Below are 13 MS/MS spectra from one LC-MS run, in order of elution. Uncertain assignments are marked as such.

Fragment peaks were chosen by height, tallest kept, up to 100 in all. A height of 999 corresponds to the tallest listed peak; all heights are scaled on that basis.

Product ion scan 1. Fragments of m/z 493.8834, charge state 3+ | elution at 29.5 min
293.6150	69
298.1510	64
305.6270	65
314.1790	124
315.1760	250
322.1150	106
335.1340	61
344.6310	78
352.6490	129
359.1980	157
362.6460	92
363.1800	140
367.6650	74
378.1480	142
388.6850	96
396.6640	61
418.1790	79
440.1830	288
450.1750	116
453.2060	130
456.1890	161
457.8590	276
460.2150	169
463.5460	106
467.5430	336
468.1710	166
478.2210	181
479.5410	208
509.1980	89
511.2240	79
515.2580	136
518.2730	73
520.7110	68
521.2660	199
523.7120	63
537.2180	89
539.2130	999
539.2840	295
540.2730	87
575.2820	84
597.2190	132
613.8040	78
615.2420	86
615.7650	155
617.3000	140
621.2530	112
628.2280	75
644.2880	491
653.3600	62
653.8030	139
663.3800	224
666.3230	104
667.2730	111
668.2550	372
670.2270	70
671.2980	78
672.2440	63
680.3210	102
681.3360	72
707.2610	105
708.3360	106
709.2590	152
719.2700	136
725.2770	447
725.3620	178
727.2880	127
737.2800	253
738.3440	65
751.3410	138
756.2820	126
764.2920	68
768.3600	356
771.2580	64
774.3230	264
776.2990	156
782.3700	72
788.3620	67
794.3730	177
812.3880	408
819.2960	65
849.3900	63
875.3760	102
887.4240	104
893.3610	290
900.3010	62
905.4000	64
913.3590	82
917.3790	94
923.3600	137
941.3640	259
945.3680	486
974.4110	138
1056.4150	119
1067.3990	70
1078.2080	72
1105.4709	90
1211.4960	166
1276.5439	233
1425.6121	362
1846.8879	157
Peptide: SRAEAESWYQTK and an aluminium ion in place of three protons (+23.958 Da), position not fixed by the fragments 90%
Precursor neutral mass: 1478.628 Da
Annotation: 298.15 -> b3-17; 315.18 -> b3; 359.20 -> y3-17; 363.18 -> y5^2; 378.15 -> b7^2; 440.18 -> a4; 468.17 -> b4; 521.27 -> y4-18; 539.21 -> b5; 539.28 -> y4; 667.27 -> b11^2; 668.26 -> b6; 708.34 -> y5-17; 725.36 -> y5; 737.28 -> b7-18; 794.37 -> y6-18; 812.39 -> y6; 923.36 -> b8-18; 941.36 -> b8

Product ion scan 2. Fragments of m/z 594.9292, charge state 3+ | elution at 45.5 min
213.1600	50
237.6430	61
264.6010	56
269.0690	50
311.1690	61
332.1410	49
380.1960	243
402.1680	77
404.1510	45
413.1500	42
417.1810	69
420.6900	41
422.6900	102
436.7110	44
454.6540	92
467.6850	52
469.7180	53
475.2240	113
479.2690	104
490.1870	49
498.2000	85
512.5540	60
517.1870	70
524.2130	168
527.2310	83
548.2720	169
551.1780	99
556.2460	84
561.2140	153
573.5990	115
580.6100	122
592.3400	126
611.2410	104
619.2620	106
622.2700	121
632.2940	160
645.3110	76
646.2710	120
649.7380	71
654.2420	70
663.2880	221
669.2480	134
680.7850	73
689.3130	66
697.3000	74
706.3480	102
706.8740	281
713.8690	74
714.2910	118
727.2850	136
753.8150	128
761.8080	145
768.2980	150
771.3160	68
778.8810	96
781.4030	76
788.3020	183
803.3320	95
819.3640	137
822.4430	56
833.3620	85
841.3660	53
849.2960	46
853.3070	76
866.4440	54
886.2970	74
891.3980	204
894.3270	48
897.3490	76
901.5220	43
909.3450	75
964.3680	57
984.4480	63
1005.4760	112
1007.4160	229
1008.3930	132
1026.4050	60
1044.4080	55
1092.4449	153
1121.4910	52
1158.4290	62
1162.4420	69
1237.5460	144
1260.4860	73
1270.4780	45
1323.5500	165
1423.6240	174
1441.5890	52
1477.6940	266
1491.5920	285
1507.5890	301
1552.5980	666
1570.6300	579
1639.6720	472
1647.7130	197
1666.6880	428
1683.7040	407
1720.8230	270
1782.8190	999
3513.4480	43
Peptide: VIEHIM(+15.99)EDLDTNADK and an aluminium ion in place of three protons (+23.958 Da), position not fixed by the fragments 90%
Precursor neutral mass: 1781.766 Da
Annotation: 213.16 -> b2; 380.20 -> int. IEH; 479.27 -> b4; 524.21 -> y13^3; 527.23 -> int. EHIM(+15.99); 548.27 -> y5; 573.60 -> prec-64^3; 592.34 -> b5; 646.27 -> y6-17; 663.29 -> y6; 833.36 -> y14-18^2; 891.40 -> y8; 1007.42 -> b8; 1026.41 -> y9-18; 1044.41 -> y9; 1441.59 -> y12; 1552.60 -> y13-18; 1570.63 -> y13; 1666.69 -> y14-17; 1683.70 -> y14

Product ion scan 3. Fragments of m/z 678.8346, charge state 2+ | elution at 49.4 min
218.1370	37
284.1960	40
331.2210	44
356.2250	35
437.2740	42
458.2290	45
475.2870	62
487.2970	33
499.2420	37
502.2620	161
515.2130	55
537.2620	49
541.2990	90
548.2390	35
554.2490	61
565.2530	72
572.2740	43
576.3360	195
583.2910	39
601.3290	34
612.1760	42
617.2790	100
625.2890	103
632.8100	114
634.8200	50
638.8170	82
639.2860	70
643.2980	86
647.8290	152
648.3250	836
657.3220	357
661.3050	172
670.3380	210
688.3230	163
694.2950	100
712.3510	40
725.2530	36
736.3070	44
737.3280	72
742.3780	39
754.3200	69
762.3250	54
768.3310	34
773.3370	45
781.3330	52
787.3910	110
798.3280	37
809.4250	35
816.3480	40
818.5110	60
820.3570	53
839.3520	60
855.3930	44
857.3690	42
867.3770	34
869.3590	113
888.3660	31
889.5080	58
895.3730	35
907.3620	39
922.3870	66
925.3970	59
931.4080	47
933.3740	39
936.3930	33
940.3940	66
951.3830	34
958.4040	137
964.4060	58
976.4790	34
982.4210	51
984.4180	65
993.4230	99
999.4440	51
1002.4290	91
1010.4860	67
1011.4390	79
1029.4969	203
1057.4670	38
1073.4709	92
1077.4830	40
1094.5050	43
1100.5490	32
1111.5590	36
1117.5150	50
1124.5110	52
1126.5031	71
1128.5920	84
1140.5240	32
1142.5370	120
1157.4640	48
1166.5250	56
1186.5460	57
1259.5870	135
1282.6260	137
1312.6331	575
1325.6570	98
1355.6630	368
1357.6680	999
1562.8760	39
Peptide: GILAADESTGSIAK, carrying an aluminium ion in place of three protons (+23.958 Da) at an undetermined site 40%
Precursor neutral mass: 1355.655 Da
Annotation: 284.20 -> b3; 475.29 -> y5; 541.30 -> b6; 576.34 -> y6; 694.30 -> b7; 781.33 -> b8; 931.41 -> y9; 984.42 -> y10-18; 1002.43 -> y10; 1073.47 -> y11; 1186.55 -> y12; 1282.63 -> y13-17

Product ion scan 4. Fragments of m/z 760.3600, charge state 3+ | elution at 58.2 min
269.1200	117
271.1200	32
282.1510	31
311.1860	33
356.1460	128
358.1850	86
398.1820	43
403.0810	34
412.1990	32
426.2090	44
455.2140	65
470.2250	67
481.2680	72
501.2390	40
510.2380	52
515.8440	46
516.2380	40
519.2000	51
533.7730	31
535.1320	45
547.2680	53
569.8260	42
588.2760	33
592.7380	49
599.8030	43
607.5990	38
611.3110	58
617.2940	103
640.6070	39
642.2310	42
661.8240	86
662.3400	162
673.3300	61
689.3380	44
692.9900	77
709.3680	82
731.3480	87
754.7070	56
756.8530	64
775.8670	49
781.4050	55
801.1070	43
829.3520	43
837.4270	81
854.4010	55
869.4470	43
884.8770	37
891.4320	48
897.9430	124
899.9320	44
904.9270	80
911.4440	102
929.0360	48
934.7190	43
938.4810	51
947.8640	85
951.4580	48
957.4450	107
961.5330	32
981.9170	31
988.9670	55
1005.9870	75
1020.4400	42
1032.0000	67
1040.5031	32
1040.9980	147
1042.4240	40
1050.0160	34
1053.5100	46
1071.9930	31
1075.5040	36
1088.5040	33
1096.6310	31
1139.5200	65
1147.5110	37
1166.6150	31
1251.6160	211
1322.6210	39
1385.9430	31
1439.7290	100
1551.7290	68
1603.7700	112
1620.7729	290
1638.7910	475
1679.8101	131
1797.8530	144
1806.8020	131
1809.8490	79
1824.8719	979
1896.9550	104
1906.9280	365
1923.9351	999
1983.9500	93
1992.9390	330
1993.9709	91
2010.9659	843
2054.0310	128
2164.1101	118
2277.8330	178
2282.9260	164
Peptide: GQNRPGVQTQGQATGSAWVSSY 90%
Calculated mass: 2278.0727 Da | Matched intensity: 54% | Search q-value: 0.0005 | Precursor neutral mass: 2278.058 Da
Annotation: 356.15 -> y3; 455.21 -> y4; 533.77 -> b10^2; 611.31 -> int. PGVQTQ; 661.82 -> b13^2; 709.37 -> b7; 775.87 -> b16-17^2; 837.43 -> b8; 938.48 -> b9; 957.45 -> y9; 1005.99 -> b20^2; 1040.50 -> b21-18^2; 1041.00 -> b21-17^2; 1251.62 -> b12; 1620.77 -> b17-18; 1638.79 -> b17; 1806.80 -> y18-17; 1824.87 -> b18; 1906.93 -> b19-17; 1923.94 -> b19; 1992.94 -> b20-18; 1993.97 -> b20-17; 2010.97 -> b20

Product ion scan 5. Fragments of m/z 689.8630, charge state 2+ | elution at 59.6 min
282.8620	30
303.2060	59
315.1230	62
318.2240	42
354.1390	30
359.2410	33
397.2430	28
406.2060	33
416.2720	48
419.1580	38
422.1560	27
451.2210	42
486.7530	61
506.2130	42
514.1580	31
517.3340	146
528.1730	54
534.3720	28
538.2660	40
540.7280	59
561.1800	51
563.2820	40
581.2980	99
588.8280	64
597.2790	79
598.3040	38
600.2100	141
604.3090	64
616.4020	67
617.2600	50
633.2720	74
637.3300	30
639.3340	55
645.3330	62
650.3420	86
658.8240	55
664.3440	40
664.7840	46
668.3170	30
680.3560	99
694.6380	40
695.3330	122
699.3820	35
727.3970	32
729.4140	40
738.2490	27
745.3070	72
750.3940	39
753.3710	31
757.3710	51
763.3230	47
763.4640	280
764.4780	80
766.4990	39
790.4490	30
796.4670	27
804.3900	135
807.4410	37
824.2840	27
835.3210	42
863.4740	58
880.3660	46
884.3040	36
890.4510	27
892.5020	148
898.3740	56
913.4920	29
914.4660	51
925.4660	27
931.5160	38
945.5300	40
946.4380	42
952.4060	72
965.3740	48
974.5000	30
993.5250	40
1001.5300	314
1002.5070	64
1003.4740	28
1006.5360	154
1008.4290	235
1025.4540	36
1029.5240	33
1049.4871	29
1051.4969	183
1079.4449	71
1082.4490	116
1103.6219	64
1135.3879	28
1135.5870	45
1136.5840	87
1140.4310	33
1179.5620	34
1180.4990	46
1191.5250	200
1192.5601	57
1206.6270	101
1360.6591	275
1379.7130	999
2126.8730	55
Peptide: TAAENEFVTLK(+27.99)K 30%; or TAAENEFVTLKK(+27.99) 10%
Precursor neutral mass: 1377.711 Da
Annotation, assuming the first: 303.21 -> y2; 517.33 -> y4; 616.40 -> y5; 639.33 -> y11^2; 745.31 -> b7-18; 763.32 -> b7; 763.46 -> y6; 892.50 -> y7; 1006.54 -> y8; 1135.59 -> y9; 1206.63 -> y10

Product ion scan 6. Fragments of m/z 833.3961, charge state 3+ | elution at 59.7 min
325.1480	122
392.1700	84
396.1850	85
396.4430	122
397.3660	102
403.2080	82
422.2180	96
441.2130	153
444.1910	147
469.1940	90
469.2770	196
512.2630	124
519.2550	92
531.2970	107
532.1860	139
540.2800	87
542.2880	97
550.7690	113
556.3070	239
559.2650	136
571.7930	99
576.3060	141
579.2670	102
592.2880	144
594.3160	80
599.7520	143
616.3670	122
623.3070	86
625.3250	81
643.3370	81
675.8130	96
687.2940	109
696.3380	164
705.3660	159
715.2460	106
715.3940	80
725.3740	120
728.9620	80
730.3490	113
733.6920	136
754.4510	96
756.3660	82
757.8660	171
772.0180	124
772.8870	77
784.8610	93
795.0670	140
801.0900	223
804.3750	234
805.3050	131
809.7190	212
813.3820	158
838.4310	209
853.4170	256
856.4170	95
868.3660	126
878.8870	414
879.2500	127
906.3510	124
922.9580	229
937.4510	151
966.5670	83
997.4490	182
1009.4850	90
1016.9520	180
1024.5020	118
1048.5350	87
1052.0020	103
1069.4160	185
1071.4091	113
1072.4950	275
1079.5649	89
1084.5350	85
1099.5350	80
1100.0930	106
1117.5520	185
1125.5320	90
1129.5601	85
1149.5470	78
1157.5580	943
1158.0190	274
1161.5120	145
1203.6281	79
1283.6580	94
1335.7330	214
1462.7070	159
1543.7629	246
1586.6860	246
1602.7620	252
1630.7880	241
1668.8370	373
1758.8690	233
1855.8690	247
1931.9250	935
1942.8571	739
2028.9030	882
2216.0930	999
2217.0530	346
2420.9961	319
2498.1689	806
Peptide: AIGGGLSSVGGGSSTIKYTTTS(+79.97)SSSR 25%; or AIGGGLSSVGGGSSTIKYTTTSS(+79.97)SSR 15%; or AIGGGLSSVGGGSSTIKYTT(+79.97)TSSSSR 15%; or AIGGGLSSVGGGSSTIKYTTT(+79.97)SSSSR 10%
Precursor neutral mass: 2497.166 Da
Annotation, assuming the first: 469.28 -> b6; 556.31 -> b7; 625.33 -> b8-18; 643.34 -> b8; 772.02 -> y24^3; 772.89 -> y15-98^2; 805.31 -> y7; 809.72 -> y25^3; 838.43 -> b11-18; 878.89 -> y17^2; 906.35 -> y8; 922.96 -> y19-98^2; 1069.42 -> y9; 1099.54 -> y10-98; 1283.66 -> b16-18; 1931.93 -> y20-98; 1942.86 -> y19; 2216.09 -> y24-98; 2498.17 -> prec

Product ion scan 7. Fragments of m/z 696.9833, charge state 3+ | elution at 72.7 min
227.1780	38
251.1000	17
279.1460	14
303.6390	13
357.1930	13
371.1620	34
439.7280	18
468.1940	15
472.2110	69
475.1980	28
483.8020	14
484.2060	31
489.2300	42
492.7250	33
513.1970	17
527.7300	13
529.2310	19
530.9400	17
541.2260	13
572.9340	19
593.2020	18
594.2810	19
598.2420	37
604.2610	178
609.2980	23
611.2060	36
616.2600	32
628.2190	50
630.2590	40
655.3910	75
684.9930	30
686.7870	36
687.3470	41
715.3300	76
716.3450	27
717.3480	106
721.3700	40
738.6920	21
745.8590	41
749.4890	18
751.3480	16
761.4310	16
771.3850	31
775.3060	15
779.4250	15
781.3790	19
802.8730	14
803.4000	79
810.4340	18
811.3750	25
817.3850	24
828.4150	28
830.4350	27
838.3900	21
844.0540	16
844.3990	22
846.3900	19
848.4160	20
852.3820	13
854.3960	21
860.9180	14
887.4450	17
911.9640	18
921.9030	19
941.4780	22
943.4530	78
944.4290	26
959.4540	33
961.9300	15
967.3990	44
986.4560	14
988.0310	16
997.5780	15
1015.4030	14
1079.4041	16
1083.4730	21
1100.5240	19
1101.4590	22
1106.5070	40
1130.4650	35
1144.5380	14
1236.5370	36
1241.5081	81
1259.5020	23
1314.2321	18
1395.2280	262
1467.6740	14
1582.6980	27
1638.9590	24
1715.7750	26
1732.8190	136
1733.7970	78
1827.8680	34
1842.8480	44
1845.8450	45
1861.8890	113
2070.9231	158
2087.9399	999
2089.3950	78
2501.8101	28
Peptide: RAEDGSVIDYELIDQDAR with an aluminium ion in place of three protons (+23.958 Da) (unlocalised) 90%
Precursor neutral mass: 2087.928 Da
Annotation: 357.19 -> b3; 472.21 -> b4; 475.20 -> b9-18^2; 484.21 -> b9^2; 489.23 -> y4; 529.23 -> b5; 598.24 -> b6-18; 604.26 -> y5; 616.26 -> b6; 630.26 -> b11^2; 686.79 -> b12^2; 715.33 -> b7; 717.35 -> y6; 811.38 -> b8-17; 828.42 -> b8; 830.44 -> y7; 941.48 -> y8-18; 959.45 -> y8; 967.40 -> b9; 1130.47 -> b10; 1241.51 -> b11-18; 1259.50 -> b11; 1467.67 -> b13-18; 1582.70 -> b14-18

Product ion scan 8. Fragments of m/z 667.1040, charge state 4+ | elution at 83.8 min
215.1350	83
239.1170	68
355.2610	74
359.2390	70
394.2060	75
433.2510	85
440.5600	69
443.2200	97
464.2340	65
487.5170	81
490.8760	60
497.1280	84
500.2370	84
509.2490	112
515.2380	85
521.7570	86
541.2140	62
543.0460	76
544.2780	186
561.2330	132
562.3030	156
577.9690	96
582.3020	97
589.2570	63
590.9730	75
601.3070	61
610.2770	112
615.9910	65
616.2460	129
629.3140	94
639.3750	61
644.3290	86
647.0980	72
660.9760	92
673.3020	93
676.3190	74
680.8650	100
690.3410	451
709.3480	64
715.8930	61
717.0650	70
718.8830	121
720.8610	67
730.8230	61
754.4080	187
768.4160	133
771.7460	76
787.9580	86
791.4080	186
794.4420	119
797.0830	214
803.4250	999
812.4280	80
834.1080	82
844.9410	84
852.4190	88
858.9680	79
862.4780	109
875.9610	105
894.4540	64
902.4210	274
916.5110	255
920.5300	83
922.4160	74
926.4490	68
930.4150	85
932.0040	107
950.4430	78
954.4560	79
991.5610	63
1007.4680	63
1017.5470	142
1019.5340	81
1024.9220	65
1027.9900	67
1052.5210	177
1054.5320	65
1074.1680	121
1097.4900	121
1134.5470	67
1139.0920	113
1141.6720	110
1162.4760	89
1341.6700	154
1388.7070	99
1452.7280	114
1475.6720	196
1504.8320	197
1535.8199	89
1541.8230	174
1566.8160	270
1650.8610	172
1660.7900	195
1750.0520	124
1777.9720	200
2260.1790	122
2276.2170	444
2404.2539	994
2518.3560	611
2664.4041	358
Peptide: FLEQQNKVLETKW(+3.99)TLLQEQGTK 40%
Precursor neutral mass: 2664.387 Da
Annotation: 544.28 -> y5-18; 690.34 -> y6; 718.88 -> y12^2; 803.43 -> y7; 916.51 -> y8; 932.00 -> b15^2; 1017.55 -> y9; 1777.97 -> y15; 2276.22 -> y19; 2518.36 -> y21

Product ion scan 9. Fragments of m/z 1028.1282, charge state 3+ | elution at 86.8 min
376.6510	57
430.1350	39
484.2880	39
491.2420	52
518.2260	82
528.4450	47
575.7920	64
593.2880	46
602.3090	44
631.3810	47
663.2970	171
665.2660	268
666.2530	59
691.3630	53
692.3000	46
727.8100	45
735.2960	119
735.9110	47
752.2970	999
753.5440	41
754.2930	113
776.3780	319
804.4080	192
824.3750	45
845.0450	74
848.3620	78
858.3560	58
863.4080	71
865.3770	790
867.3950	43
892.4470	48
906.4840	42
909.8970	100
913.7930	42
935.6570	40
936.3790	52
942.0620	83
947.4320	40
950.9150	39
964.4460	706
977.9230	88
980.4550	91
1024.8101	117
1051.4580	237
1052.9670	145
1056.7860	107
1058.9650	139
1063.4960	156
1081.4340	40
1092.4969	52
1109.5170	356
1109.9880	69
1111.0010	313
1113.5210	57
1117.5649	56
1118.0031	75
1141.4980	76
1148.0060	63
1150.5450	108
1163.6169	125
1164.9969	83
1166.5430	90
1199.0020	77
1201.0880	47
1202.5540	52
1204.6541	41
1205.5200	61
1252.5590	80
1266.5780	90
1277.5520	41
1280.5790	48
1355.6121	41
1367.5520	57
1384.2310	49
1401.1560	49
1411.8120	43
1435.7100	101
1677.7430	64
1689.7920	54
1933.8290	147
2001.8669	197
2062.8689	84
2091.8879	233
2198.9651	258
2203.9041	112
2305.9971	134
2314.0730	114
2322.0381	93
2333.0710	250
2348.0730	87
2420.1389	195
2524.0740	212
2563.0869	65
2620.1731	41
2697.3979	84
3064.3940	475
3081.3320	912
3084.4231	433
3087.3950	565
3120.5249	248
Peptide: ALYDAELSQMQTHISDT(+27.99)SVVLSM(+15.99)DNNR 15%; or ALYDAELSQMQT(+27.99)HISDTSVVLSM(+15.99)DNNR 10%; or ALYDAELSQMQTHIS(+27.99)DTSVVLSM(+15.99)DNNR 10%
Precursor neutral mass: 3081.363 Da
Annotation, assuming the first: 376.65 -> y6^2; 518.23 -> y4; 663.30 -> b6; 665.27 -> y5; 752.30 -> y6; 776.38 -> b7; 848.36 -> y7-17; 863.41 -> b8; 865.38 -> y7; 947.43 -> y8-17; 964.45 -> y8; 1051.46 -> b19-17^2; 1063.50 -> y9; 1109.52 -> b20^2; 1150.55 -> y10; 1266.58 -> y22-17^2; 2001.87 -> b18-18; 2314.07 -> b21-17; 2420.14 -> y21; 2620.17 -> y23

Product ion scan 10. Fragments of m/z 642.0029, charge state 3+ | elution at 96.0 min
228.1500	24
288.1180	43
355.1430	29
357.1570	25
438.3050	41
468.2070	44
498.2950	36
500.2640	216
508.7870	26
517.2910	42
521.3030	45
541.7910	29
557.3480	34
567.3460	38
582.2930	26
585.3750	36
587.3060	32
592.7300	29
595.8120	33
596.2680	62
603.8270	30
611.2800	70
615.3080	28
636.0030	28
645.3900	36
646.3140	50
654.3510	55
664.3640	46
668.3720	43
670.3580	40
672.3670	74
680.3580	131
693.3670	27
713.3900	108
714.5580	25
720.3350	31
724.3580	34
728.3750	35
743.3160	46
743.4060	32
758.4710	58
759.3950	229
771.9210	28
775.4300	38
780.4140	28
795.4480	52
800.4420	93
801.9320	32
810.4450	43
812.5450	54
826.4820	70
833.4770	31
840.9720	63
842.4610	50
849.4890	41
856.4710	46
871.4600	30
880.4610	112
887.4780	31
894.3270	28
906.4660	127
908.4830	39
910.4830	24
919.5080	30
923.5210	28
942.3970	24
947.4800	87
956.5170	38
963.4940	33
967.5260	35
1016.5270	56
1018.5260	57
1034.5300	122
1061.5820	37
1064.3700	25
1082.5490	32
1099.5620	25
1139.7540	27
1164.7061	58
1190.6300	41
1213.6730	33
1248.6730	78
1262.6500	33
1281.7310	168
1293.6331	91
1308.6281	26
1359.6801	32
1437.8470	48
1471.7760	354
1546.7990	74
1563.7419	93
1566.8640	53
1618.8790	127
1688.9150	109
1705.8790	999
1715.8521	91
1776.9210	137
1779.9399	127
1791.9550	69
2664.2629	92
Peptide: FASFID(-18.01)KVQFLEQQNK 45%; or FAS(-18.01)FIDKVQFLEQQNK 40%
Precursor neutral mass: 1922.987 Da
Annotation, assuming the first: 636.00 -> prec-18^3; 646.31 -> y5; 759.40 -> y6; 906.47 -> y7; 1016.53 -> y8-18; 1018.53 -> b9; 1034.53 -> y8; 1471.78 -> y12; 1618.88 -> y13; 1705.88 -> y14; 1776.92 -> y15

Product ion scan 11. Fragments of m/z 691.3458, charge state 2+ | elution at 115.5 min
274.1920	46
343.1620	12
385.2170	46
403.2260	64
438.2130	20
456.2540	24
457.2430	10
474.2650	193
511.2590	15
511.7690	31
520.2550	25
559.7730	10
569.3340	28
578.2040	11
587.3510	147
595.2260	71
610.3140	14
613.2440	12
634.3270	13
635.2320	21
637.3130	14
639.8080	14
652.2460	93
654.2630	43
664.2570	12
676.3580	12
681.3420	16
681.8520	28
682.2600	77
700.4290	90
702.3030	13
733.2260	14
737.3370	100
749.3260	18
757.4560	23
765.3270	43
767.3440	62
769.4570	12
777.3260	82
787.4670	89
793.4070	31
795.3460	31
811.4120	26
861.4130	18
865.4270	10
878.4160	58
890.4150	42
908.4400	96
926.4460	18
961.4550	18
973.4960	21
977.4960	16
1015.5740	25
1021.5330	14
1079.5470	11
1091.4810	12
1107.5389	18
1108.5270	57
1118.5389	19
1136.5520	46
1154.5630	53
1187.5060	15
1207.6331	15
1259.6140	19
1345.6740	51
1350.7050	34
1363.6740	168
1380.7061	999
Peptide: NLDLDSIIAEVR + an aluminium ion in place of three protons (+23.958 Da) (site open) 90%
Precursor neutral mass: 1380.677 Da
Annotation: 274.19 -> y2; 343.16 -> b3; 385.22 -> y3-18; 403.23 -> y3; 456.25 -> b4; 457.24 -> y4-17; 474.27 -> y4; 511.26 -> y9-18^2; 569.33 -> y5-18; 578.20 -> b5-17; 587.35 -> y5; 595.23 -> b5; 634.33 -> y11^2; 654.26 -> a6; 664.26 -> b6-18; 682.26 -> b6; 700.43 -> y6; 769.46 -> y7-18; 777.33 -> b7-18; 787.47 -> y7; 795.35 -> b7; 890.42 -> b8-18; 908.44 -> b8; 926.45 -> y8; 961.46 -> b9-18; 1021.53 -> y9-18; 1091.48 -> b10-17; 1108.53 -> b10; 1136.55 -> y10-18; 1154.56 -> y10

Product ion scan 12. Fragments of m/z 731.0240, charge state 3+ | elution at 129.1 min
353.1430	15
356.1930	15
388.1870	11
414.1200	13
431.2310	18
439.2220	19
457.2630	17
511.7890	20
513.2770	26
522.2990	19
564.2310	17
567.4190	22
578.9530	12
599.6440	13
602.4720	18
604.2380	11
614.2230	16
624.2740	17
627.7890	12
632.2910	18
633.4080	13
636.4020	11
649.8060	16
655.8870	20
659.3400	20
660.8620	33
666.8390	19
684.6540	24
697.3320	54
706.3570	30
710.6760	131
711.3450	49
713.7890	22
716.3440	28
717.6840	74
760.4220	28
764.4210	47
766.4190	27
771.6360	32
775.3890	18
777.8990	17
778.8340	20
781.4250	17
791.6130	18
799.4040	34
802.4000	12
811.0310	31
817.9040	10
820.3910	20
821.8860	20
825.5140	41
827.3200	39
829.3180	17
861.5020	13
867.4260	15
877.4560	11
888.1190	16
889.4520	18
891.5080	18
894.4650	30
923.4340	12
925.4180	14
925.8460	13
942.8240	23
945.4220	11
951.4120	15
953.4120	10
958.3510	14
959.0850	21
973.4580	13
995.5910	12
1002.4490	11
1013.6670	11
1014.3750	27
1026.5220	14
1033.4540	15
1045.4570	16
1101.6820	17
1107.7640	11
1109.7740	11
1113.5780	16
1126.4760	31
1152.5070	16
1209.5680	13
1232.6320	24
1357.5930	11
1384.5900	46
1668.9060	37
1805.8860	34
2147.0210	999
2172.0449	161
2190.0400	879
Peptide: TDLEM(+15.99)QIEGLKEELAYLR plus an aluminium ion in place of three protons (+23.958 Da), site not determined 40%
Precursor neutral mass: 2190.050 Da
Annotation: 522.30 -> y4; 660.86 -> y11^2; 697.33 -> y17^3; 764.42 -> y6; 778.83 -> b13^2; 781.43 -> y13^2

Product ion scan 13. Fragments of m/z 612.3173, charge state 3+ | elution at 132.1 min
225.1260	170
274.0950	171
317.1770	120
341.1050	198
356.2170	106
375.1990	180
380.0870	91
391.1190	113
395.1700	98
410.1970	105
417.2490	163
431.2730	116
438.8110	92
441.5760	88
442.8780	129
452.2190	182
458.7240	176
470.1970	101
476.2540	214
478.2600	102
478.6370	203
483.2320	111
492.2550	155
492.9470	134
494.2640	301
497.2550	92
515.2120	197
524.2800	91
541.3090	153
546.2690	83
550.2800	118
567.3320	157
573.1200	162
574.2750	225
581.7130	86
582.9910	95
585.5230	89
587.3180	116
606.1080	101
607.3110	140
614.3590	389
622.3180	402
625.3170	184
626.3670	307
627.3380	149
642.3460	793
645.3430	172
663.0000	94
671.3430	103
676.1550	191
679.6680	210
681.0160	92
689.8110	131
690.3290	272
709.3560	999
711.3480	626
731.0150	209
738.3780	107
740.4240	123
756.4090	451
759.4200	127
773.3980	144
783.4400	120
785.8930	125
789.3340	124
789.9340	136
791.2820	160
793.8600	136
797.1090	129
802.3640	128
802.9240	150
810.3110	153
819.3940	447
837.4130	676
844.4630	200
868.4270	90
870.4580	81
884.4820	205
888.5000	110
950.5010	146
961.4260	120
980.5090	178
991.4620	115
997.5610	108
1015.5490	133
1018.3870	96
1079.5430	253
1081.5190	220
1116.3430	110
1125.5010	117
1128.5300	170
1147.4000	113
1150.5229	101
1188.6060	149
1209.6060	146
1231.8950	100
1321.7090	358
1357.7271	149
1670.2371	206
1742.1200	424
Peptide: TLQGLEIELQSQLSM(+15.99)K at M+1 30%; or TLQ(+0.98)GLEIELQSQLSM(+15.99)K 25%; or TIQ(+0.98)GLEIELQSQLSM(+15.99)K 25%
Precursor neutral mass: 1833.930 Da (M+1 peak)
Annotation, assuming the first: 356.22 -> int. LEI; 476.25 -> y4-18; 494.26 -> y4; 622.32 -> y5; 625.32 -> b6-17; 642.35 -> b6; 709.36 -> y6; 819.39 -> y7-18; 837.41 -> y7; 884.48 -> b8; 950.50 -> y8; 997.56 -> b9; 1015.55 -> y9-64; 1079.54 -> y9

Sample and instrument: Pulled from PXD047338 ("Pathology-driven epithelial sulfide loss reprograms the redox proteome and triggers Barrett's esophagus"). Sampled organism(s): Homo sapiens. Recorded for this sample: material: esophageal biopsy. The protease here was trypsin. The instrument was timsTOF Pro 2.